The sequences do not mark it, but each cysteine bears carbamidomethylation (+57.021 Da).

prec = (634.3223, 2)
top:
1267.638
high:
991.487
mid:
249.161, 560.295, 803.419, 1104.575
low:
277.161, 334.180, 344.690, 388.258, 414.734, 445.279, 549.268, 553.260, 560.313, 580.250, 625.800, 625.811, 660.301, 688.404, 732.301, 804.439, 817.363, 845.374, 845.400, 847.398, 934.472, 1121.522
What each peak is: [(388.26, "y3+"), (445.28, "y4+"), (560.30, "y5+"), (688.40, "y6+"), (803.42, "y7+"), (934.47, "y8+"), (991.49, "y9+"), (1104.58, "y10+"), (334.18, "b3+"), (580.25, "b5+"), (1121.52, "b10+"), (249.16, "a2+"), (625.81, "precursor-NH3++"), (1267.64, "precursor+")]
Call: YLGMDKDGQLK
Conf.: 0.99
Competing matches: -
Theoretical neutral mass: 1266.6278 Da
Precursor error: +1.8 ppm
Bonds covered: 9 of 10
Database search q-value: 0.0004
Protein: Tail fiber protein (A0A6M4B7C7)
Specificity: one end was not made by the enzyme

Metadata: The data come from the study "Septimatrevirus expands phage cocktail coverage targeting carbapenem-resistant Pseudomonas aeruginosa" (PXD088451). The enzyme used for digestion was trypsin. For these measurements the instrument was timsTOF HT.